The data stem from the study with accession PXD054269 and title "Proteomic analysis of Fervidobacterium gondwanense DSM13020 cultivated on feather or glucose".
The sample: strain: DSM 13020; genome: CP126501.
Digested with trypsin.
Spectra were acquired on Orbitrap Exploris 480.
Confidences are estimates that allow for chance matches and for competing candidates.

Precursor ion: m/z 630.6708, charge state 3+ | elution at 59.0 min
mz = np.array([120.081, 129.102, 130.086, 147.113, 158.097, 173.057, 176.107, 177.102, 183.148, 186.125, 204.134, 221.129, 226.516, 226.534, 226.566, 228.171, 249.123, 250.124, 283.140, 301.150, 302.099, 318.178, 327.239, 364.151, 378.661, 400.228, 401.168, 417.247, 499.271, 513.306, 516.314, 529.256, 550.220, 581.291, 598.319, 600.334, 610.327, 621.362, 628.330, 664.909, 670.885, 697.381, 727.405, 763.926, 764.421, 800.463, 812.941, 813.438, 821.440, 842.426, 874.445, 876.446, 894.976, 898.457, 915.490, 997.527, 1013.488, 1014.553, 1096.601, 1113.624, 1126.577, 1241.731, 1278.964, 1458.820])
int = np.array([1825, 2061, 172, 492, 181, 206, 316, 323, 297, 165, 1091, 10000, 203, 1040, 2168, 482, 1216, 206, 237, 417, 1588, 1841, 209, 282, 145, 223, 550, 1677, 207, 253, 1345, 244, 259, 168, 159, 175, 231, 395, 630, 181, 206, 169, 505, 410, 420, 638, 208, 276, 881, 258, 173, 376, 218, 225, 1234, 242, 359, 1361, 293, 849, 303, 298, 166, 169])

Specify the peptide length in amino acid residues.
Peptide length = 18 residues.

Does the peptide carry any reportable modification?
None to report.

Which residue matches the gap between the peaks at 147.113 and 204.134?
The gap amounts to 57.021; the matching residue is glycine (G) at residue mass 57.021.

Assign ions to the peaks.
147.113 y1 +K, 204.134 y2 +G, 318.178 y3 +N, 417.247 y4 +V, 516.314 y5 +V, 800.463 y8 +GNI, 915.490 y9 +D, 1014.553 y10 +V, 1113.624 y11 +V, 1241.731 y12 +K, 621.362 y12++, 763.926 y15++ +GEV, 821.440 y16++ +D, 894.976 y17++ +F, 249.123 b2 +TF, 364.151 b3 +D, 550.220 b5 +GE, 876.446 b8 +VKV, 129.102 y1-H2O, 130.086 y1-NH3, 186.125 y2-H2O, 301.150 y3-NH3, 898.457 y9-NH3, 997.527 y10-NH3, 499.271 y10-NH3++, 1096.601 y11-NH3, 812.941 y16-NH3++, 221.129 a2, 173.057 internal DG, 228.171 internal VK, 302.099 internal DGE, 327.239 internal VKV, 401.168 internal DGEV, 120.081 imm(F), 813.438 y16-NH3++ M+1

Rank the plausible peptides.
#1 TFDGEVKVVDGNIVVNGK, confident

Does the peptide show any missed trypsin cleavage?
1, after K7.

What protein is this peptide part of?
Glyceraldehyde-3-phosphate dehydrogenase (SAMN02745226_01588, A0A1M7T5U4), residues 52 to 69.

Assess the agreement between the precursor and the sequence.
Calculated m/z: 630.6704; error: +0.6 ppm.

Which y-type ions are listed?
y1, y2, y3, y4, y5, y8, y9, y10, y11, y12, y15, y16 and y17.